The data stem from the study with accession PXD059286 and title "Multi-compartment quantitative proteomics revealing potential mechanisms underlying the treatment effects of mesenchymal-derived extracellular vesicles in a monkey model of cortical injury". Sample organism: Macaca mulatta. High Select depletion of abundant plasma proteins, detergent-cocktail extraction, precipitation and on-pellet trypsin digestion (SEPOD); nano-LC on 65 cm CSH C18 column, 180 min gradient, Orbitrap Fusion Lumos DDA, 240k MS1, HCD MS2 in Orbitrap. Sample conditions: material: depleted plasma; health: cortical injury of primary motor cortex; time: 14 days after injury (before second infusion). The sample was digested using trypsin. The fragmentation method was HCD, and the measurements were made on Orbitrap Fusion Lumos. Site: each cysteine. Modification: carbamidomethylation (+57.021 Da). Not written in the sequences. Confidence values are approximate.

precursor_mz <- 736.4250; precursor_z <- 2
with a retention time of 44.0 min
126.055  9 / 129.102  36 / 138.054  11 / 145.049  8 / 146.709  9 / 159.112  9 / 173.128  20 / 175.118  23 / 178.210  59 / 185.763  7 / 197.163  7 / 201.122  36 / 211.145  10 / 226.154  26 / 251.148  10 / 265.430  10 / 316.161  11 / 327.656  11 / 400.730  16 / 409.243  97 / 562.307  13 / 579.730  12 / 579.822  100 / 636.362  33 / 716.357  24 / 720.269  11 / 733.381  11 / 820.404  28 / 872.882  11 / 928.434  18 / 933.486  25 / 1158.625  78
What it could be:
1. SLLPKLSCGVKNR: 99%
Chemical formula: C63H114N20O18S; Intensity explained: 48%; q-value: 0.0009; Neutral mass: 1470.835 Da
Peak labels: 175.118 [y1 +R]; 820.404 [y7]; 933.486 [y8 +L]; 1158.625 [y10 +PK]; 579.822 [y10^2+]; 636.362 [y11^2+ +L]; 201.122 [b2 +SL]; 173.128 [a2]; 211.145 [int. LP]; 226.154 [int. PK]